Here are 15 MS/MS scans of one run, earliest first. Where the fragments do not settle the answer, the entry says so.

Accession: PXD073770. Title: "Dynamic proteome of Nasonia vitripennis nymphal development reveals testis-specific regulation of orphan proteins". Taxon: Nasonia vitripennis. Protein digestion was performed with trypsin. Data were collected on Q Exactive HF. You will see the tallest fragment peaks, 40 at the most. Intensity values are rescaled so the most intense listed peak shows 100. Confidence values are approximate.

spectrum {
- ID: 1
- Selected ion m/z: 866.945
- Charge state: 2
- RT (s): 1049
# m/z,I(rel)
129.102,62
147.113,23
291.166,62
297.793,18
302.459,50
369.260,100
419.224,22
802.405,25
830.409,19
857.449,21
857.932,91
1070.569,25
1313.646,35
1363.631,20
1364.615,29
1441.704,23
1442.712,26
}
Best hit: VIRPYQNAQNEQGSK via the M+1 peak, 0.90
Modifications: none; Chemical formula: C73H118N24O25; Monoisotopic mass: 1730.8700 Da; Bonds covered: 5 of 14; From protein: 5'-3' exoribonuclease (A0A7M7QJ59)
Peaks accounted for:
mz,ion
129.102,y1-18
147.113,y1
291.166,y3
369.260,b3
419.224,y4
857.932,p-17^2+
1070.569,b9
1313.646,b11
1363.631,y12
1441.704,b12
1442.712,b12 isotope

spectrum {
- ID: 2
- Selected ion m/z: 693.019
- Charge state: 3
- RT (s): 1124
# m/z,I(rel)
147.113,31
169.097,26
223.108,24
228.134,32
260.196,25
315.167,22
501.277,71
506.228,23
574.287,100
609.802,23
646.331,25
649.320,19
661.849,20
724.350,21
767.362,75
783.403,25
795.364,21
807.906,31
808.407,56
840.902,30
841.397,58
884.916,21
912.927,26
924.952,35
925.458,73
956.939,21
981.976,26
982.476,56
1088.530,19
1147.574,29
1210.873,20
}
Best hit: INSFTSSAKDNKHGEAELK via the M+1 peak, 0.90
Modifications: none; Chemical formula: C88H142N26O32; Monoisotopic mass: 2075.0283 Da; Bonds covered: 8 of 18
Peaks accounted for:
mz,ion
147.113,y1
228.134,b2
260.196,y2
315.167,b3
646.331,y6
783.403,y7
807.906,y15^2+
808.407,y15^2+ isotope
924.952,y17^2+
925.458,y17^2+ isotope
956.939,b18-17^2+
981.976,y18^2+
982.476,y18^2+ isotope

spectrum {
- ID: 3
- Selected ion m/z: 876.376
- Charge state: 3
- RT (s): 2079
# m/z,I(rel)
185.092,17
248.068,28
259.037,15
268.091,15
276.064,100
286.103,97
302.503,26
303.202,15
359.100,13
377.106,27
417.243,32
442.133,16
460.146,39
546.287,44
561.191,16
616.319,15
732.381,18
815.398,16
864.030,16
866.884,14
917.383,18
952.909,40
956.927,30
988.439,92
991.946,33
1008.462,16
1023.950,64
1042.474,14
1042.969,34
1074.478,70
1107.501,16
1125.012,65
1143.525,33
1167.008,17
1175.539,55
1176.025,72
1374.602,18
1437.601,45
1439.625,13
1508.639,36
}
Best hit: DC(+57.02)TTTAAATSHAGENEEM(+15.99)SVENGVK via the M+2 peak, 0.99
Modifications: carbamidomethylation on C2 and oxidation on M18; Chemical formula: C102H165N31O46S2; Monoisotopic mass: 2624.0966 Da; Bonds covered: 15 of 24; From protein: Serine/threonine-protein phosphatase 4 regulatory subunit 2 (A0A7M7GIS0)
Peaks accounted for:
mz,ion
248.068,a2
276.064,b2
303.202,y3
359.100,b3-18
377.106,b3
417.243,y4
460.146,b4-18
546.287,y5
561.191,b5-18
732.381,y7
866.884,y16^2+
917.383,y17^2+
952.909,y18^2+
988.439,y19^2+
991.946,y20-64^2+
1008.462,y9
1023.950,y20^2+
1042.474,y21-64^2+
1042.969,y21-64^2+ isotope
1074.478,y21^2+
1125.012,y22^2+
1143.525,y23-64^2+
1167.008,y23-17^2+
1175.539,y23^2+
1437.601,y13
1508.639,y14

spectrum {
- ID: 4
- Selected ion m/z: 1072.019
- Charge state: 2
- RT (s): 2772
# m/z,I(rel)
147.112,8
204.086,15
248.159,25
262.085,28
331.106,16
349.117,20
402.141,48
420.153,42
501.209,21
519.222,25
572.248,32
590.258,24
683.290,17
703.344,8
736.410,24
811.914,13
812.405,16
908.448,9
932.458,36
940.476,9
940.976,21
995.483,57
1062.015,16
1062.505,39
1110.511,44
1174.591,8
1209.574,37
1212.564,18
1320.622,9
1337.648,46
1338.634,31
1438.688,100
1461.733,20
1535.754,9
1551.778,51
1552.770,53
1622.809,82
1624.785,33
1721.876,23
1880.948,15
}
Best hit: TC(+57.02)SAVALTQVDSGDRANFTK via the M+2 peak, 0.99
Modifications: carbamidomethylation on C2; Chemical formula: C88H145N27O33S; Monoisotopic mass: 2140.0219 Da; Bonds covered: 14 of 19; From protein: 60S ribosomal protein L7a (A0A7M6UVP5)
Peaks accounted for:
mz,ion
147.112,y1
248.159,y2
262.085,b2
331.106,b3-18
349.117,b3
402.141,b4-18
420.153,b4
501.209,b5-18
519.222,b5
572.248,b6-18
590.258,b6
703.344,b7
736.410,y6
811.914,y15^2+
908.448,y8
932.458,b9
940.476,y18^2+
940.976,y18^2+ isotope
995.483,y9
1062.015,p-18^2+
1062.505,p-17^2+
1110.511,y10
1209.574,y11
1320.622,y12-17
1337.648,y12
1438.688,y13
1551.778,y14
1552.770,y14 isotope
1622.809,y15
1721.876,y16

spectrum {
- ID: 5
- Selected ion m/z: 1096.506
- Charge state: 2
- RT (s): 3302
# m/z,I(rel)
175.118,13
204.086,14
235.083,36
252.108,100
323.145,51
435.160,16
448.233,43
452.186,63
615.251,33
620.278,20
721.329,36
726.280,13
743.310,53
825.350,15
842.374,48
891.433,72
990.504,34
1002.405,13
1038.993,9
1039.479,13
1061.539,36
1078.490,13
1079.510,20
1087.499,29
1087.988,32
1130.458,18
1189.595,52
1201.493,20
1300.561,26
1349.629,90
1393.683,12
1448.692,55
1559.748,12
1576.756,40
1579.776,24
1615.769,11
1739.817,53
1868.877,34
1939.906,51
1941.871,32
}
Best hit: NHAEYQVC(+57.02)GAAVGLTGDIC(+57.02)R via the M+1 peak, 0.99
Modifications: carbamidomethylation on C8 and carbamidomethylation on C19; Chemical formula: C90H143N29O31S2; Monoisotopic mass: 2189.9946 Da; Bonds covered: 15 of 19
Peaks accounted for:
mz,ion
175.118,y1
235.083,b2-17
252.108,b2
323.145,b3
435.160,b4-17
448.233,y3
452.186,b4
615.251,b5
620.278,y5
721.329,y6
726.280,b6-17
743.310,b6
825.350,b7-17
842.374,b7
891.433,y8
990.504,y9
1002.405,b8
1038.993,y19^2+
1061.539,y10
1087.499,p-17^2+
1130.458,b10
1189.595,y12
1201.493,b11
1300.561,b12
1349.629,y13
1448.692,y14
1576.756,y15
1739.817,y16
1868.877,y17
1939.906,y18

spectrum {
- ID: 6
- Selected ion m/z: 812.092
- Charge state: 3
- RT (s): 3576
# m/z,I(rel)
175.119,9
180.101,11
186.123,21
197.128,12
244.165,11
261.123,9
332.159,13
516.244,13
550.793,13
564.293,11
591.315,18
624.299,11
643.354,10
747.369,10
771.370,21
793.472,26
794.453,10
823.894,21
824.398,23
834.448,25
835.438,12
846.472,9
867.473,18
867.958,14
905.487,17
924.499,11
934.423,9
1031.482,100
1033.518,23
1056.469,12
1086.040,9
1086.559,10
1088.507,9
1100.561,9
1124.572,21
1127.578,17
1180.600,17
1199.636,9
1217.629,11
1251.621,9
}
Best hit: GKPVSLQHALGQSVPYFGEYQK via the M+1 peak, 0.60
Peaks accounted for:
mz,ion
186.123,b2
516.244,y8^2+
624.299,y5
643.354,b13-18^2+
771.370,y6
905.487,b17^2+
934.423,y7
1031.482,y8
1124.572,y20^2+

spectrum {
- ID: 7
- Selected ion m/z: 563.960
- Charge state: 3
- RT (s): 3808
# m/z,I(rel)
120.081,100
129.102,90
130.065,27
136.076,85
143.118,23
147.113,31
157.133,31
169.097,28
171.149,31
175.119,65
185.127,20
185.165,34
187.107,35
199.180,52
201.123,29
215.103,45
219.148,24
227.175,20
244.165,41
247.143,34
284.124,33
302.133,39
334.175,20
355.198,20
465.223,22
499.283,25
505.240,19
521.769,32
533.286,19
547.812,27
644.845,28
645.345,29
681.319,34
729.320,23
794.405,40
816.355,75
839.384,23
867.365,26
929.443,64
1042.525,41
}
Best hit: VDSVFVIISSHGSGER via the M+1 peak, 0.99
Modifications: none; Chemical formula: C73H117N21O25; Monoisotopic mass: 1687.8529 Da; Bonds covered: 9 of 15; From protein: Uncharacterized protein (A0A7M7QUZ9)
Peaks accounted for:
mz,ion
120.081,imm F
175.119,y1
187.107,a2
199.180,internal II-28
201.123,internal IS
215.103,b2
219.148,internal VF-28
227.175,internal II
247.143,internal VF
284.124,b3-18
302.133,b3
334.175,internal SVF
465.223,y9^2+
505.240,y5
521.769,y10^2+
644.845,y12^2+
645.345,y12^2+ isotope
729.320,y7
816.355,y8
929.443,y9
1042.525,y10

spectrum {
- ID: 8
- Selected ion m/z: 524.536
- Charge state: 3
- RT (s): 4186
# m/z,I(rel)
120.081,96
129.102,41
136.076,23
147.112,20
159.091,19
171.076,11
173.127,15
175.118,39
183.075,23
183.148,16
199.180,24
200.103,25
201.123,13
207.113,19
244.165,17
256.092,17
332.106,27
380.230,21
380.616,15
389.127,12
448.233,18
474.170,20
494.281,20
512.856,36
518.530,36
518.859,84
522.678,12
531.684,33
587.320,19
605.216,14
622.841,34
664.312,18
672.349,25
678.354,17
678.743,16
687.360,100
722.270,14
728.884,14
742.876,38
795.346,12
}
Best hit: QSFFDNMSEC(+57.02)IR with a calcium ion in place of two protons (+37.947 Da); the site is not settled, 0.90
From protein: Uncharacterized protein (A0A7M7Q3P4)
Peaks accounted for:
mz,ion
120.081,imm F
175.118,y1
448.233,y3
518.530,p-18^3+
518.859,p-17^3+
522.678,y8-18^2+
531.684,y8^2+
605.216,y9^2+
664.312,y5
678.743,y10^2+
722.270,y11^2+
795.346,y6

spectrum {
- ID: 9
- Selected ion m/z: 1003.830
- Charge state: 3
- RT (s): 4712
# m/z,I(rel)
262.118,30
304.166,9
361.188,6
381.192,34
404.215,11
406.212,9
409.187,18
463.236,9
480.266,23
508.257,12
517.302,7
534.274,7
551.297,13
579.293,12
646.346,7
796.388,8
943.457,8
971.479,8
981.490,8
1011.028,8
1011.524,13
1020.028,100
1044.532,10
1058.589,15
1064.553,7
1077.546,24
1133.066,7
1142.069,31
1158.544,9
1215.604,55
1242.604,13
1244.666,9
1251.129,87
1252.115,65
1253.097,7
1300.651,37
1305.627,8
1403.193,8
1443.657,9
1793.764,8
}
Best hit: GFGFVAFEDPNAADRAVADLNGKEIAEGK via the M+1 peak, 0.90
Modifications: none; Chemical formula: C133H202N36O44; Monoisotopic mass: 3007.4676 Da; Bonds covered: 13 of 28; From protein: Polyadenylate-binding protein (100113726, A0A7M7J6Q0)
Peaks accounted for:
mz,ion
262.118,b3
304.166,internal GFV
381.192,a4
404.215,y4
409.187,b4
508.257,b5
517.302,y5
551.297,a6
579.293,b6
646.346,y6
1011.028,y20-18^2+
1011.524,y20-17^2+
1020.028,y20^2+
1058.589,y10
1077.546,y21^2+
1133.066,y22-18^2+
1142.069,y22^2+
1215.604,y23^2+
1242.604,y24-17^2+
1244.666,y12
1251.129,y24^2+
1300.651,y25^2+
1403.193,b27^2+

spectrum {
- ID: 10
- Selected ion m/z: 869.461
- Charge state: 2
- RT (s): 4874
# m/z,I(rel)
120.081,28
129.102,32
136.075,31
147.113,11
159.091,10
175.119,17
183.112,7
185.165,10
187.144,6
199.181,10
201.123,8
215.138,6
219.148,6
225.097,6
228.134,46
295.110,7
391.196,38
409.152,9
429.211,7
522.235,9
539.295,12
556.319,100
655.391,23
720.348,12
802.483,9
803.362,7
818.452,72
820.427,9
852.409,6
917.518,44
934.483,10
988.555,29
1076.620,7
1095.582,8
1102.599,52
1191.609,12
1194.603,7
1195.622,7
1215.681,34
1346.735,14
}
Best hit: LNYMLNAVYVPGINR via the M+1 peak, 0.99
Modifications: none; Chemical formula: C79H125N21O21S; Monoisotopic mass: 1735.9080 Da; Bonds covered: 10 of 14; From protein: Peptidase A1 domain-containing protein (100116333, A0A7M7G666)
Peaks accounted for:
mz,ion
136.075,imm Y
175.119,y1
228.134,b2
295.110,internal YM
391.196,b3
409.152,internal NYM
522.235,b4
539.295,y5-17
556.319,y5
655.391,y6
818.452,y7
917.518,y8
988.555,y9
1102.599,y10
1215.681,y11

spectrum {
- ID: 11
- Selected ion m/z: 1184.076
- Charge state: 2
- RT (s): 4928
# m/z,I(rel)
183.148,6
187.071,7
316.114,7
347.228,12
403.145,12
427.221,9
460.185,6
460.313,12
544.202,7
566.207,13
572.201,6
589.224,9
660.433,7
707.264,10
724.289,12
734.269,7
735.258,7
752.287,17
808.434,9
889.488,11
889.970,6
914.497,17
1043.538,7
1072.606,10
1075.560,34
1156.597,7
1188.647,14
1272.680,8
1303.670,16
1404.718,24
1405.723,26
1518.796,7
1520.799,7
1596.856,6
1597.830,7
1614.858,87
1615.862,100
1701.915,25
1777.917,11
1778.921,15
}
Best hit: WSGEEYPITDIGENDTVLSLK via the M+1 peak, 0.99
Modifications: none; Chemical formula: C105H160N24O38; Monoisotopic mass: 2365.1325 Da; Bonds covered: 10 of 20; From protein: Ubiquitin-like domain-containing CTD phosphatase 1 (100114521, A0A7M7GI27)
Peaks accounted for:
mz,ion
187.071,internal GE
316.114,internal GEE
347.228,y3
403.145,internal SGEE
427.221,internal PITD
460.185,b4
460.313,y4
589.224,b5
660.433,y6
724.289,a6
752.287,b6
1075.560,y10
1188.647,y11
1303.670,y12
1404.718,y13
1405.723,y13 isotope
1596.856,y15-18
1597.830,y15-17
1614.858,y15
1615.862,y15 isotope
1777.917,y16
1778.921,y16 isotope

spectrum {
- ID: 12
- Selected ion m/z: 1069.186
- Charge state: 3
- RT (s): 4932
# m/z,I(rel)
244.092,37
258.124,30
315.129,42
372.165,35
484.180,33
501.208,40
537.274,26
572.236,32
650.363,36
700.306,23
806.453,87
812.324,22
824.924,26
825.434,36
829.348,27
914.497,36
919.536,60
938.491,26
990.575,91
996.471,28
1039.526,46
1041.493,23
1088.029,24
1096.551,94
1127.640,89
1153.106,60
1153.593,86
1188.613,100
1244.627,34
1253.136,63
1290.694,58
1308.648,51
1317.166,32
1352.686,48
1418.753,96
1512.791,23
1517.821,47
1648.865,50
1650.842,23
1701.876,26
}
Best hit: WANEAQEALNSDNIMVQYHALGVLYQAR via the M+1 peak, 0.99
Modifications: none; Chemical formula: C141H214N40O44S; Monoisotopic mass: 3203.5458 Da; Bonds covered: 20 of 27; From protein: Coatomer subunit gamma (A0A7M7PXV6)
Peaks accounted for:
mz,ion
244.092,internal NE
258.124,b2
315.129,internal ANE
372.165,b3
484.180,b4-17
501.208,b4
537.274,y4
650.363,y5
700.306,b6
806.453,y7
812.324,b7-17
824.924,y14^2+
829.348,b7
919.536,y8
938.491,y16^2+
990.575,y9
1039.526,y18^2+
1088.029,y19-17^2+
1096.551,y19^2+
1127.640,y10
1153.106,y20^2+
1188.613,y21^2+
1244.627,y22-17^2+
1253.136,y22^2+
1290.694,y11
1308.648,y23-17^2+
1317.166,y23^2+
1352.686,y24^2+
1418.753,y12
1517.821,y13
1648.865,y14

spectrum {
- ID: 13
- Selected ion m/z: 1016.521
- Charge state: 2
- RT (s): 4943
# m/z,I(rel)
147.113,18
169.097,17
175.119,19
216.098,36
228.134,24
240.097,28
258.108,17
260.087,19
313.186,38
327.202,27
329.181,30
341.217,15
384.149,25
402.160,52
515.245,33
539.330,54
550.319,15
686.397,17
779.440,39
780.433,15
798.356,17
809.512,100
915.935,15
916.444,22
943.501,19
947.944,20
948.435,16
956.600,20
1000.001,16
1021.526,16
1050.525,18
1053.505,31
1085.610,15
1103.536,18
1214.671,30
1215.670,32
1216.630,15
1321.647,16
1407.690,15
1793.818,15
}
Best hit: EQETTNLEEFPPELLIK via the M+2 peak, 0.85
Modifications: none; Chemical formula: C91H144N20O32; Monoisotopic mass: 2029.0256 Da; Bonds covered: 6 of 16
Peaks accounted for:
mz,ion
147.113,y1
240.097,b2-18
258.108,b2
329.181,internal TNL
550.319,internal PPELL
798.356,b7-18
809.512,y7
956.600,y8
1085.610,y9
1214.671,y10
1215.670,y10 isotope

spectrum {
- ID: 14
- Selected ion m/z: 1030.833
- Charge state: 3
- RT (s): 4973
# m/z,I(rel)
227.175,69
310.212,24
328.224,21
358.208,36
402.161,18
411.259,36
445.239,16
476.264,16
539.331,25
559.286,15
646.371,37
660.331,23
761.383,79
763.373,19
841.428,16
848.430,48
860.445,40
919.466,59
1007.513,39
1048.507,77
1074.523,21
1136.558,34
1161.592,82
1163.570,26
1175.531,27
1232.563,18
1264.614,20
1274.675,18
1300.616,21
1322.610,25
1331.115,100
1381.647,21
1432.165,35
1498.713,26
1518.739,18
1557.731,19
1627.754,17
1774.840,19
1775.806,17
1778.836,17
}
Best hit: LLTTPTLGYMSHFESFQEFVTTNSPNK via the M+1 peak, 0.99
Modifications: none; Chemical formula: C140H209N33O44S; Monoisotopic mass: 3088.4852 Da; Bonds covered: 16 of 26
Peaks accounted for:
mz,ion
227.175,b2
310.212,b3-18
328.224,b3
358.208,y3
411.259,b4-18
445.239,y4
559.286,y5
660.331,y6
761.383,y7
860.445,y8
1007.513,y9
1136.558,y10
1175.531,y20^2+
1264.614,y11
1322.610,y23-17^2+
1331.115,y23^2+
1381.647,y24^2+
1432.165,y25^2+
1498.713,y13
1627.754,y14
1774.840,y15

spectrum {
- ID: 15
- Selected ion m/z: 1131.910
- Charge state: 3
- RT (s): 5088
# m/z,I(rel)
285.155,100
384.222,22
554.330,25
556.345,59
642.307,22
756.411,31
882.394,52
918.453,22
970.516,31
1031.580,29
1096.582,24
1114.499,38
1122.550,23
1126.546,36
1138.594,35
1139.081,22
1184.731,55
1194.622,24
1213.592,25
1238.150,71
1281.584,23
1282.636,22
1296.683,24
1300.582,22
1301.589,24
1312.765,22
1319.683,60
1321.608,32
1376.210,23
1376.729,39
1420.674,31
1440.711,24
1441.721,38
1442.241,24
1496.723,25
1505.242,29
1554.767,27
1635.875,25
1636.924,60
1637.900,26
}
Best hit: GVQVEELYSLDDDQFENVKPIHGLIFLFK via the M+1 peak, 0.90
Modifications: none; Chemical formula: C158H238N36O47; Monoisotopic mass: 3391.7340 Da; Bonds covered: 8 of 28; From protein: Ubiquitin carboxyl-terminal hydrolase (100113979, A0A7M7GH14)
Peaks accounted for:
mz,ion
285.155,b3
384.222,b4
554.330,y4
642.307,b6
918.453,b8
1184.731,y10
1194.622,y20^2+
1238.150,y21^2+
1319.683,y22^2+
1376.210,y23^2+
1505.242,y25^2+